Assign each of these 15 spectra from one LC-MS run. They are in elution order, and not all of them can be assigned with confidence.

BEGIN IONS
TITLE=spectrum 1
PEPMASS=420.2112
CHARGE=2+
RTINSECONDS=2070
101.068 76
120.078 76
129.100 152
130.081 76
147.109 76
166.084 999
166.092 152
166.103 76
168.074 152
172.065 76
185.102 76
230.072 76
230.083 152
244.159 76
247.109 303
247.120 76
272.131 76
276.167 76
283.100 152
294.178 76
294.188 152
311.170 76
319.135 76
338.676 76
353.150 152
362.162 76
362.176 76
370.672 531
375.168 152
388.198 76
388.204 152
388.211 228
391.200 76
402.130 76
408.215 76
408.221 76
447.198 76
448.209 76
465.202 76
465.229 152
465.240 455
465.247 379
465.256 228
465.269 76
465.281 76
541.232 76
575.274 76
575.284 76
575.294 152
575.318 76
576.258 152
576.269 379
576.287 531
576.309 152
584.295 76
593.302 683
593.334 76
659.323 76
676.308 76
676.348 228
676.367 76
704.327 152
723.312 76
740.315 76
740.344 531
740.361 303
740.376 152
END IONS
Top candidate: VM(+15.99)QGNFK - 0.99
Assigned peaks:
120.078	Imm-F
247.109	b2
294.178	y2
311.170	b3-CH4SO
338.676	y6-CH4SO²⁺
362.162	y6-NH3²⁺
370.672	y6²⁺
375.168	b3
391.200	y3-NH3
408.221	y3
447.198	QGNF internal
465.247	y4
576.269	y5-NH3
593.302	y5
723.312	y6-NH3
740.344	y6

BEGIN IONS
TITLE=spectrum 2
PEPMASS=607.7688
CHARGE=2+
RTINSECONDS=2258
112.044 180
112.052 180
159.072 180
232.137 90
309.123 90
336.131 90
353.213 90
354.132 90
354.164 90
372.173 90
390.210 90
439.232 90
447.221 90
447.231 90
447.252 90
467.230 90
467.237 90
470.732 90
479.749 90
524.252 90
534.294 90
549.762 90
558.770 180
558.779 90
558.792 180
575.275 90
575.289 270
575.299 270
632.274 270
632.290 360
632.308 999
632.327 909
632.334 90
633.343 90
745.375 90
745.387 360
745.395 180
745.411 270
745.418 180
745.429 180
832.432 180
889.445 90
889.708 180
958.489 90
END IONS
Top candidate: SAS(+79.97)GSLGGAGTGGR - 0.60 or S(+79.97)ASGSLGGAGTGGR - 0.40
Assigned peaks, assuming the first:
232.137	y2
390.210	y4
447.231	y5
558.770	precursor-H3PO4²⁺
575.289	y7
632.308	y8
745.395	y9
832.432	y10
889.445	y11

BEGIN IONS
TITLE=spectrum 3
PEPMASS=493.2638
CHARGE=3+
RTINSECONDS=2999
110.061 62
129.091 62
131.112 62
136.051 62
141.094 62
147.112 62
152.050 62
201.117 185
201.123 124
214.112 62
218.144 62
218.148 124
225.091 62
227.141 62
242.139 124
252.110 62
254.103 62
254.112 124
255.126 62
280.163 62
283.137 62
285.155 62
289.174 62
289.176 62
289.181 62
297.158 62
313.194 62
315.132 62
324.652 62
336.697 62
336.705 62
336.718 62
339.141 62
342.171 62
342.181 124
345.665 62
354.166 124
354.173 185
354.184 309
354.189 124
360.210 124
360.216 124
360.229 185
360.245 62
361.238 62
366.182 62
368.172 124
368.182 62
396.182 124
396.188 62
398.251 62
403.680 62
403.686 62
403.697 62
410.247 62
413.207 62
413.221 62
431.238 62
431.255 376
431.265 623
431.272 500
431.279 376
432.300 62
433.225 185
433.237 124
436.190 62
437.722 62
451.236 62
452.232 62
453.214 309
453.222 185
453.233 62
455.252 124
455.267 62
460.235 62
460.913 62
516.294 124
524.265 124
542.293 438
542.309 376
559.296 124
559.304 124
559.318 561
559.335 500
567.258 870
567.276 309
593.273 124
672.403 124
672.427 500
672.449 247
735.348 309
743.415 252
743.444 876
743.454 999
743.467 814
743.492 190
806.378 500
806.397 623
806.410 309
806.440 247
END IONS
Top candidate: DLSHNPAALQAAAAK - 0.99
Assigned peaks:
147.112	y1
201.123	a2
218.148	y2
280.163	y6²⁺
283.137	NPA internal
285.155	AAAA internal
336.705	y7²⁺
339.141	SHN internal
360.229	y4
368.172	b7²⁺
403.697	b8²⁺
431.265	y5
436.190	SHNP internal
451.236	b9-H2O²⁺
453.214	b4
460.235	b9²⁺
524.265	b10²⁺
542.293	y6-NH3
559.318	y6
567.258	b5
672.403	y7
735.348	b7
743.444	y8
806.378	b8

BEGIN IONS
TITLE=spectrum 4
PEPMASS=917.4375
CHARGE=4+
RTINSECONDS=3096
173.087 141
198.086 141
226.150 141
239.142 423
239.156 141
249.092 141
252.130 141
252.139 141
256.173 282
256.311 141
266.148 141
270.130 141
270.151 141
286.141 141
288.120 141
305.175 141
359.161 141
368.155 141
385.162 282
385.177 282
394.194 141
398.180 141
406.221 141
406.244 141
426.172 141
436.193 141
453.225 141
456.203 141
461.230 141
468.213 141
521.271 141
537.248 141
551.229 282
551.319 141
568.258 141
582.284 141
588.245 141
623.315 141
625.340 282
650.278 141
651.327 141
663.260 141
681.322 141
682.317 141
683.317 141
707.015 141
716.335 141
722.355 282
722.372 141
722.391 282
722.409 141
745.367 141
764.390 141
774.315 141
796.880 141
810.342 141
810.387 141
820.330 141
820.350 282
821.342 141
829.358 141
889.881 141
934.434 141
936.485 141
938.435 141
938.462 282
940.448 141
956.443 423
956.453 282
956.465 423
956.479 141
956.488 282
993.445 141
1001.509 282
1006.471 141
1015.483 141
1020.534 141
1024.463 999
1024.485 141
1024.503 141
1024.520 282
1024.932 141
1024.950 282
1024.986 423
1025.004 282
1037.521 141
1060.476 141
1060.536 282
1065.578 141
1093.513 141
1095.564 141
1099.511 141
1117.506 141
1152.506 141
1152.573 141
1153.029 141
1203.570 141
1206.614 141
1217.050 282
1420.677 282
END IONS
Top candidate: VRPGS(+79.97)AGDLTTVEGGAAPATDATAAQQHPGGSHDTASK - 0.85
Assigned peaks:
252.130	y5-H2O²⁺
256.173	b2
286.141	GDL internal
288.120	ATD internal
436.193	PGGSH internal
568.258	b11²⁺
682.317	b13²⁺
683.317	y21³⁺
722.355	b8-H3PO4
796.880	y16²⁺
810.387	b17²⁺
820.330	b8
936.485	b10-H3PO4
938.435	y10-H2O
940.448	y19²⁺
956.443	y10
993.445	b21-H2O²⁺
1015.483	y21-H2O²⁺
1024.485	y21²⁺
1037.521	b11-H3PO4
1093.513	y11
1117.506	b11-H2O
1203.570	y12-H2O
1217.050	y26²⁺
1420.677	y14

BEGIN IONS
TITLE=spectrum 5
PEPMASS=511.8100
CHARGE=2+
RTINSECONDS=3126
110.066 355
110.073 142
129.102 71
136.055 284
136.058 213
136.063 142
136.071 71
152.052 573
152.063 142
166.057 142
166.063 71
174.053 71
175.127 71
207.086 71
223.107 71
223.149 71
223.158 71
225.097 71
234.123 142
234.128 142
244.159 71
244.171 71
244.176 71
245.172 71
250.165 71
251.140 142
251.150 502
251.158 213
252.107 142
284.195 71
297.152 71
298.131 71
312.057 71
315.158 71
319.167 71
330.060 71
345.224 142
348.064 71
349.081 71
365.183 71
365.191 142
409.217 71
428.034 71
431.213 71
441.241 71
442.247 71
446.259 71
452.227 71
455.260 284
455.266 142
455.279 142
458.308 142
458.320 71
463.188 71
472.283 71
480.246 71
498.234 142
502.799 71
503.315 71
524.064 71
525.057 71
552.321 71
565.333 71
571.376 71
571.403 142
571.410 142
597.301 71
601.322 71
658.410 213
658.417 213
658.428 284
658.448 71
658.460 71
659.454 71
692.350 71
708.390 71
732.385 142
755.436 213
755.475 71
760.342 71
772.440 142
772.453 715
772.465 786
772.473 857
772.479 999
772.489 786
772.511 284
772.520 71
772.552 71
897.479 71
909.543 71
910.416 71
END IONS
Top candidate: IHNSIIGIR - 0.99
Assigned peaks:
110.073	Imm-H
223.158	a2
251.150	b2
284.195	IIG internal
345.224	y3
365.191	b3
446.259	y8-H2O²⁺
452.227	b4
455.266	y8²⁺
458.308	y4
502.799	precursor-H2O²⁺
571.403	y5
658.428	y6
755.436	y7-NH3
772.465	y7
909.543	y8

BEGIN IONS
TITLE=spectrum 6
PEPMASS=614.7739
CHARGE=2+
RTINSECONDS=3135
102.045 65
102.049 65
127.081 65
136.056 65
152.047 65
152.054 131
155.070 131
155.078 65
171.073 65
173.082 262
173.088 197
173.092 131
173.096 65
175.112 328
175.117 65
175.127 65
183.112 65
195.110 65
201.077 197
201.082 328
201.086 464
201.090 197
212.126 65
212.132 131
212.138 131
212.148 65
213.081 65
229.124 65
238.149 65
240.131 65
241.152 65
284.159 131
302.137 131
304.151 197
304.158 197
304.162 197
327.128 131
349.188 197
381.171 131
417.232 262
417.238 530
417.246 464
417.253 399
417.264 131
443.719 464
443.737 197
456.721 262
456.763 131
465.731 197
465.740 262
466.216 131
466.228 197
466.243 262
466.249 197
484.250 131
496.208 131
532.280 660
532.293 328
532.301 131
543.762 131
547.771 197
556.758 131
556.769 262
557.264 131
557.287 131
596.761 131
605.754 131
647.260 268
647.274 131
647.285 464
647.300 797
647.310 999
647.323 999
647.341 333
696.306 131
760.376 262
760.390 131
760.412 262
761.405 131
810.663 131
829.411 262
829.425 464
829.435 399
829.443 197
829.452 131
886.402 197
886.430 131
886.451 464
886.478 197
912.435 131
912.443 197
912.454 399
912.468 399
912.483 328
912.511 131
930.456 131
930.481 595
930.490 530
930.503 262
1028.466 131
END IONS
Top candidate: AETS(+79.97)LDDIER - 0.90
Assigned peaks:
173.092	a2
175.117	y1
201.086	b2
302.137	b3
304.162	y2
417.246	y3
465.731	y8-H3PO4²⁺
466.228	y8-H3PO4²⁺ iso1
532.280	y4
605.754	precursor-H2O²⁺
647.300	y5
760.390	y6
829.411	y7-H3PO4
930.456	y8-H3PO4

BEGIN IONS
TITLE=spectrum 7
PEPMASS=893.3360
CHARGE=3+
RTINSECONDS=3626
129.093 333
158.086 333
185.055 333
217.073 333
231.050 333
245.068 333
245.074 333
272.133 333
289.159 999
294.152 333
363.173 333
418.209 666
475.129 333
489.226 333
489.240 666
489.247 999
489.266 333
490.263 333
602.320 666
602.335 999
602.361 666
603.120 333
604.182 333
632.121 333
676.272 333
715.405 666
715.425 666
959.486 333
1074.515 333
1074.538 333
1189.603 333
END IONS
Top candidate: HVGS(+79.97)S(+79.97)DEEDEDEDDDELLAEGGR - 0.90
Assigned peaks:
272.133	y3-NH3
289.159	y3
294.152	b3
363.173	b4-H3PO4
418.209	y4
475.129	DEDD internal
489.240	y5
602.320	y6
715.405	y7
959.486	y9
1074.515	y10

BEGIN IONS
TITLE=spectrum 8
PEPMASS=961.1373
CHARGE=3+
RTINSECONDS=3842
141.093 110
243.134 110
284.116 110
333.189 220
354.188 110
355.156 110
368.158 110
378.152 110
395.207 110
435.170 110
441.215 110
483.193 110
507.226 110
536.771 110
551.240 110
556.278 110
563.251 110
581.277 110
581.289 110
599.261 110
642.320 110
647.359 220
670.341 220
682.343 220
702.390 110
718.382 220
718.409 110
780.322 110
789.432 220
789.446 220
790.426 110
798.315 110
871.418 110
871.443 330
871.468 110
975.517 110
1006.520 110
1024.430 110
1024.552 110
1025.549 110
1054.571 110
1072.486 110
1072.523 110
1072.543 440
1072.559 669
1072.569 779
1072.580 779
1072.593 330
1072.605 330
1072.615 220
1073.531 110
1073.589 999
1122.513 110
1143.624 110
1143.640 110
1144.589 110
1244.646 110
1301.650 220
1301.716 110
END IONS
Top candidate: S(+79.97)GTSASNLTAAVPGASGAGTAPADAAGSAVSAR - 0.40 or SGTS(+79.97)ASNLTAAVPGASGAGTAPADAAGSAVSAR - 0.20 or SGTSAS(+79.97)NLTAAVPGASGAGTAPADAAGSAVSAR - 0.15 or SGT(+79.97)SASNLTAAVPGASGAGTAPADAAGSAVSAR - 0.15
Assigned peaks, assuming the first:
333.189	y3
395.207	y9²⁺
536.771	y12²⁺
642.320	y15-H2O²⁺
647.359	y7
718.382	y8
789.432	y9
798.315	b8
871.418	y21²⁺
1072.543	y12
1244.646	y14
1301.650	y15

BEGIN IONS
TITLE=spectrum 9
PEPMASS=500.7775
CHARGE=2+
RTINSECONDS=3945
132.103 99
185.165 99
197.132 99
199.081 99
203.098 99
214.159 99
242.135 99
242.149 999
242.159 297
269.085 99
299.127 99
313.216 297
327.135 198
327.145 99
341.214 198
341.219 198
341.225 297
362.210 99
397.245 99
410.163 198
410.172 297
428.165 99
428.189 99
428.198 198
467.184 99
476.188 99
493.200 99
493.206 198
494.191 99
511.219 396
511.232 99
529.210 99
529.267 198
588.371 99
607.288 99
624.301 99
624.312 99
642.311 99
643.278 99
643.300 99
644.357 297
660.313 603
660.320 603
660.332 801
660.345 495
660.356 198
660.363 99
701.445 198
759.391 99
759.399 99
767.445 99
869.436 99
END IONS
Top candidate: GALVPDNTTI - 0.90
Assigned peaks:
132.103	y1
214.159	a3
242.149	b3
341.219	b4
642.311	y6-H2O
643.300	y6-NH3
660.320	y6
759.391	y7
869.436	b9

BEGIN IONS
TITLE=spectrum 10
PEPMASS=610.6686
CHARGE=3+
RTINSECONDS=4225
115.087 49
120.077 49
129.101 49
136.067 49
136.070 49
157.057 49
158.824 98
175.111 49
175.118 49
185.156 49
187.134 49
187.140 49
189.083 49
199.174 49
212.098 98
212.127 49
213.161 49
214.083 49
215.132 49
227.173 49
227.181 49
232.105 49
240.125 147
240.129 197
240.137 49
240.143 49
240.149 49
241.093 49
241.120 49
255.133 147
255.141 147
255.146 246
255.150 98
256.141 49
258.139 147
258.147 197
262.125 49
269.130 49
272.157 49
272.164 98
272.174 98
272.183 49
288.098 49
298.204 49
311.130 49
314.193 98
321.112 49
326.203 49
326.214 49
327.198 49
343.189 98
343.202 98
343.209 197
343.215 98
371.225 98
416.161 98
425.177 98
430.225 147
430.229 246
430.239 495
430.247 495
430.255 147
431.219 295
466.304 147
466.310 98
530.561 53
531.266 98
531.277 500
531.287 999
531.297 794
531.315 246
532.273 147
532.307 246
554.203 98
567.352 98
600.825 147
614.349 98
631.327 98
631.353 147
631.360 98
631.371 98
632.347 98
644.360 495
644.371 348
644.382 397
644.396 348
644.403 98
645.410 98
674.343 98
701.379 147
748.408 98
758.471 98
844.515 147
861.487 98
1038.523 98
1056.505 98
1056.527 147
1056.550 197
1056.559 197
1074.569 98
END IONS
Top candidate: GTVLLM(+15.99)PNGSSIITSAPR - 0.99
Assigned peaks:
175.118	y1
240.137	b3-H2O
255.146	y2-NH3
258.147	b3
272.174	y2
343.209	y3
371.225	b4
416.161	M(+15.99)PNG internal
430.239	y4
466.304	b5-H2O
531.287	y5
567.352	b6-CH4SO
631.353	b6
644.371	y6
1056.505	b11-NH3

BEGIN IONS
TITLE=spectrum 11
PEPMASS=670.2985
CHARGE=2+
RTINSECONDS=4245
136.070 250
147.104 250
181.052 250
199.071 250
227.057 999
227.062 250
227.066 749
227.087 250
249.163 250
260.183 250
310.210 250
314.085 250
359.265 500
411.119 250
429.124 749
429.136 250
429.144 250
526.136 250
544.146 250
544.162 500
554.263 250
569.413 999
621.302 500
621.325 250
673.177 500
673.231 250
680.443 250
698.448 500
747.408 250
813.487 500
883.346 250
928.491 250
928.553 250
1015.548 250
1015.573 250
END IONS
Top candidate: (+42.01)-S(+79.97)DSDDEPLVLK - 0.95 or (+42.01)-SDS(+79.97)DDEPLVLK - 0.05
Assigned peaks, assuming the first:
227.066	b2-H3PO4
359.265	y3
429.124	b4-H3PO4
544.146	b5-H3PO4
569.413	y5
621.302	precursor-H3PO4²⁺
680.443	y6-H2O
698.448	y6
813.487	y7
883.346	b8-H3PO4
928.491	y8
1015.548	y9

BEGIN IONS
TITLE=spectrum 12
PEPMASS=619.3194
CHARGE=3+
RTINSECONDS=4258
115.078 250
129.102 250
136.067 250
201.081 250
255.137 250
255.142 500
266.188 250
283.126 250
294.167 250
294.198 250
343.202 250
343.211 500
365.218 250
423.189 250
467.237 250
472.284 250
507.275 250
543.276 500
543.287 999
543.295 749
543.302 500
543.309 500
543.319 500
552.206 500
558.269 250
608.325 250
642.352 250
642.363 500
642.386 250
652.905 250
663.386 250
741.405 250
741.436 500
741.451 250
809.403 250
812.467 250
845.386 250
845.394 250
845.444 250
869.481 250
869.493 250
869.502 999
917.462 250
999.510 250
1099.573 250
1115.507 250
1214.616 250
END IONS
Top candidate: SSS(+79.97)PLPPVAAGAVVAEAPR - 0.45 or S(+79.97)SSPLPPVAAGAVVAEAPR - 0.25 or SS(+79.97)SPLPPVAAGAVVAEAPR - 0.15
Assigned peaks, assuming the first:
255.142	y2-NH3
343.211	y3
365.218	PPVA internal
543.287	y5
552.206	b5
642.352	y6
741.436	y7
812.467	y8
845.386	b8
869.481	y9
1115.507	b12

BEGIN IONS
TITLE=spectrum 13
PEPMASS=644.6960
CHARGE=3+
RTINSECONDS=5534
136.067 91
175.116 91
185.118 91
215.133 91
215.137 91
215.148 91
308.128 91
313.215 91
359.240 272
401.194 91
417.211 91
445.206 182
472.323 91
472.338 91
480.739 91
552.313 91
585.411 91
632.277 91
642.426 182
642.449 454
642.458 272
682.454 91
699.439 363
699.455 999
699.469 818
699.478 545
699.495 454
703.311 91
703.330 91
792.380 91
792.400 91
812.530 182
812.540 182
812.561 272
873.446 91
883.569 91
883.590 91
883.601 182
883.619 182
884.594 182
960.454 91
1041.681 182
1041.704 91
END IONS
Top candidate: EIGYSNGAVSAALGGLLLAR - 0.90
Assigned peaks:
175.116	y1
215.137	a2
359.240	y3
445.206	b4-H2O
472.323	y4
585.411	y5
642.426	y6
699.455	y7
703.311	b7-H2O
812.540	y8
883.569	y9
960.454	b10-H2O

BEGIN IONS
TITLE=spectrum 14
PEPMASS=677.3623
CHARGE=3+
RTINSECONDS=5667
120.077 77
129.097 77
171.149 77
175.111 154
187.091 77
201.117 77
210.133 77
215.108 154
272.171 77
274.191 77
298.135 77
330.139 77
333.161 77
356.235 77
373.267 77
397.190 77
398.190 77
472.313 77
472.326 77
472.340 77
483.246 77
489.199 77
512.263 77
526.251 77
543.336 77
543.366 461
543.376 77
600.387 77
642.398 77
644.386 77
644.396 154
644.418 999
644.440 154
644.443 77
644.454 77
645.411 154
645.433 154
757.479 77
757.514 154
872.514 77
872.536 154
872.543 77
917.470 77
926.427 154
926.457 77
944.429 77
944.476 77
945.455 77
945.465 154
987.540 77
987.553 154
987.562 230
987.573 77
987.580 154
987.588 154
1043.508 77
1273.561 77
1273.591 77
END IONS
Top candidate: WLTEEEGVVDDITAVVVR - 0.90
Assigned peaks:
272.171	a2
274.191	y2
356.235	y3-NH3
472.326	y4
543.366	y5
644.418	y6
757.479	y7
872.514	y8
926.427	b8-H2O
944.429	b8
987.553	y9
1043.508	b9
1273.561	b11

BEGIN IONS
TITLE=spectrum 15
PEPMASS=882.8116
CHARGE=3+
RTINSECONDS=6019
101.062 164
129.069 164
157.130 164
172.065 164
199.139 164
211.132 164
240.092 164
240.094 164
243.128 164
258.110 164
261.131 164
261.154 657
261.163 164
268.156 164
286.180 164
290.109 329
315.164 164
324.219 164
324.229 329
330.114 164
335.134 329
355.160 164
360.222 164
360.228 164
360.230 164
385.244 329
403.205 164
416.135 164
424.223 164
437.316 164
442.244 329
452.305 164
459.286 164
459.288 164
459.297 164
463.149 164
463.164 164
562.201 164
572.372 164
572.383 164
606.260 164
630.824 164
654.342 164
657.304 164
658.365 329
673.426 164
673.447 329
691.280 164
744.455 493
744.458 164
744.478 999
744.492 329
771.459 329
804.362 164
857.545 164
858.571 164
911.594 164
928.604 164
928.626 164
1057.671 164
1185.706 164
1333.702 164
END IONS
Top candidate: GNYPLLIM(+15.99)AEDVEQEALATLVVNK - 0.90
Assigned peaks:
261.154	y2
335.134	b3
360.222	y3
459.297	y4
572.372	y5
658.365	b6
673.426	y6
744.458	y7
857.545	y8
1185.706	y11

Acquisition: The specimen is from Chlamydomonas reinhardtii. Protease: trypsin. Instrument = TripleTOF 5600.